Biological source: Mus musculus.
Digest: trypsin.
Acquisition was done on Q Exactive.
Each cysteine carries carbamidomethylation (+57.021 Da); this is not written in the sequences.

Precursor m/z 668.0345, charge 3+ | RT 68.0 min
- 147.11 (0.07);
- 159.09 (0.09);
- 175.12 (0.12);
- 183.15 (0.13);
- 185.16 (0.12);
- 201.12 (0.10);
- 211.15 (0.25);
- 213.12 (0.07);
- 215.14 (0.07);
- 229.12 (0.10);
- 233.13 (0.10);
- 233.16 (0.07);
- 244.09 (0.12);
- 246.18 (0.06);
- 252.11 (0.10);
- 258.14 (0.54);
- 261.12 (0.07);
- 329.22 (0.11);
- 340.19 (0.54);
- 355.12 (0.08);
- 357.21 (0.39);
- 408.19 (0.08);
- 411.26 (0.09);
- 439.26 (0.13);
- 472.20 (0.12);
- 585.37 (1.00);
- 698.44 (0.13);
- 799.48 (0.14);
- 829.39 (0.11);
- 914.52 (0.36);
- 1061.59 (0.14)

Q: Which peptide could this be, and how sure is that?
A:
1. SGLVVEDQLFDTLPLEVK: 99%

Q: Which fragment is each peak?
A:
y1: 147.11
internal LP-CO: 183.15
internal VE-CO: 201.12
internal LP: 211.15
internal TL: 215.14
internal VE: 229.12
internal DQ: 244.09
y2: 246.18
b3: 258.14
a4: 329.22
internal PLE: 340.19
b4: 357.21
internal PLEV: 439.26
internal VEDQ: 472.20
y5: 585.37
y6: 698.44
y8: 914.52
y9: 1061.59

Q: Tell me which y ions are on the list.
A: y1, y2, y5, y6, y8 and y9.

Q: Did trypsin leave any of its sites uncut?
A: No missed sites.